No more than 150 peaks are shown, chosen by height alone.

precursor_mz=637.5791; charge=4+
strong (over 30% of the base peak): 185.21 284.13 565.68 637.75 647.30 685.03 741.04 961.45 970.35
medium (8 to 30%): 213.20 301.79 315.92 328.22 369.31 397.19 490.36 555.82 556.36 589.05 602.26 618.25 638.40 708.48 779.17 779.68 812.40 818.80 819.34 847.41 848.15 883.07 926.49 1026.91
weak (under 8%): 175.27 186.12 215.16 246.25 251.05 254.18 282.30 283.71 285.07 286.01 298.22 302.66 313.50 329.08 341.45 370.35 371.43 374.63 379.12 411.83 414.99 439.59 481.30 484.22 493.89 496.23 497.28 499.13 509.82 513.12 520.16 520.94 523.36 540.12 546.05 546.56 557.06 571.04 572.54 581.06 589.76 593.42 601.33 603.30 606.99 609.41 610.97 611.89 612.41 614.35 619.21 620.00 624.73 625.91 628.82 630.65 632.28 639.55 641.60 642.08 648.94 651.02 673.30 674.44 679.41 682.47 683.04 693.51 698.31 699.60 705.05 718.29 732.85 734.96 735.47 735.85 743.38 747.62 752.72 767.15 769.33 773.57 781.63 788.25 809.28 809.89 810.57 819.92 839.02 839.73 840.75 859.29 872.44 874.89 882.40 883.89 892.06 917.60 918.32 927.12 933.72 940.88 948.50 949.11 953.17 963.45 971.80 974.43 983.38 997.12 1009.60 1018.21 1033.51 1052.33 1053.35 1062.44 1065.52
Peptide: IVDPAISSAGPAGSYRPYDEGLRR (near certain, 99%)
Modifications: none
Chemical formula: C111H175N33O36
Calculated monoisotopic mass: 2546.2877 Da
Precursor error: -0.2 ppm
Share of listed intensity explained: 47%
Backbone bonds with an ion: 11 of 23
Termini: one end was not made by the enzyme
Order not fixed by the main ion series: I1-V2, P11-A12, G13-D19, E20-R24
Peak assignments:
y5++ 315.92
y12+++ 490.36
y14++ 818.80
y15++ 847.41
y15+++ 565.68
y16++ 883.07
y16+++ 589.05
y17++ 926.49
y17+++ 618.25
y18++ 970.35
y18+++ 647.30
y19++ 1026.91
y20+++ 708.48
y21+++ 741.04
y22+++ 779.17
b2 213.20
b3 328.22
b5 496.23
b6 609.41
a2 185.21
a4 397.19
b15-H2O++ or y19+++ 685.03

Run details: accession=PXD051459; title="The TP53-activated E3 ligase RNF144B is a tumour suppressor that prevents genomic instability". Material from Mus musculus was analysed. Conditions of this sample: material: oncogene-expressing (E1A, HRas G12V) mouse embryonic fibroblasts; genotype: control shRNA (Renilla); medium: DMEM with 10% FBS. The sample was digested using trypsin. Precursors were fragmented using HCD; instrument: Orbitrap Eclipse. Expect fragment mass errors of up to 0.5 m/z.